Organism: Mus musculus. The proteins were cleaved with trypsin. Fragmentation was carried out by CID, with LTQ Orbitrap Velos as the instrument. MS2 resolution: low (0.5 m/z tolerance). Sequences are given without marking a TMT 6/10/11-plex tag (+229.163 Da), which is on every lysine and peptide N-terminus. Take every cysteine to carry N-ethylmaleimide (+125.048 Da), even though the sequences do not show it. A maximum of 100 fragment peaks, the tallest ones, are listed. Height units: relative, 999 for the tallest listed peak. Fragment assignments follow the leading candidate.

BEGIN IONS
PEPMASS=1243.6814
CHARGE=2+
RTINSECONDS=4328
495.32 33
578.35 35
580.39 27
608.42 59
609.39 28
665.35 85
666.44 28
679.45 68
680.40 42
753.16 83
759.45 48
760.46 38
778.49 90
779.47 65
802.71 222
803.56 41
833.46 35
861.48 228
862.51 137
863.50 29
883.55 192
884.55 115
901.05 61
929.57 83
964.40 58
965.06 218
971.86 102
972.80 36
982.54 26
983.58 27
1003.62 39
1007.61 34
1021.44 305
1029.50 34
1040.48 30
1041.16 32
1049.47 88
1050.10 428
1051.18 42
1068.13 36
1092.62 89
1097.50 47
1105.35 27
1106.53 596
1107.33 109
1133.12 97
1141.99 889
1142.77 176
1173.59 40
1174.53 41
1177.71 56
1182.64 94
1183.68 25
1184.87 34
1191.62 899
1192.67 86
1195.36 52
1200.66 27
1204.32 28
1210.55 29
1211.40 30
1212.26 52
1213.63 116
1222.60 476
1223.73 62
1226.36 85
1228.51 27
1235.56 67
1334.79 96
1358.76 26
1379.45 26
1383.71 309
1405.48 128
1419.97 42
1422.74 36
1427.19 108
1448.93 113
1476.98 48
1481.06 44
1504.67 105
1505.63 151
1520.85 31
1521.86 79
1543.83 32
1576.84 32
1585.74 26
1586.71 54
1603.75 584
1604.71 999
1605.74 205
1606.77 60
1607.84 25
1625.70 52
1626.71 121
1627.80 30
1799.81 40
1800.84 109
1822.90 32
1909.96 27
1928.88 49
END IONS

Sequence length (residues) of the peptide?
24 residues in total.

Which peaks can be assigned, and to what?
1191.62 b23(2+); 1141.99 b22(2+); 1106.53 b21(2+); 1603.75 b14; 1021.44 b19(2+); 861.48 b7; 802.71 b14(2+); 883.55 y10; 862.51 b7 iso1; 884.55 y10 iso1; 1504.67 b13; 1049.47 b20(2+); 665.35 b5; 753.16 b13(2+); 1586.71 b14-NH3; 1799.81 b16; 1173.59 b10; 833.46 a7; 578.35 b4; 666.44 b5 iso1; 1909.96 b18-H2O; 982.54 y11; 1585.74 b14-H2O; 1358.76 b12-NH3

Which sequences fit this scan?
{"GPGHSPVPSQTTEVPVGALGIAVS": 0.99}

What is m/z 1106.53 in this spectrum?
The signal at m/z 1106.53 is annotated b21(2+): the first 21 residues (GPGHSPVPSQTTEVPVGALGI), charge 2+.

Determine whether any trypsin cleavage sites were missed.
Missed cleavages: none.

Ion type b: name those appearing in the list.
b4, b5, b7, b10, b13, b14, b16, b19, b20, b21, b22 and b23.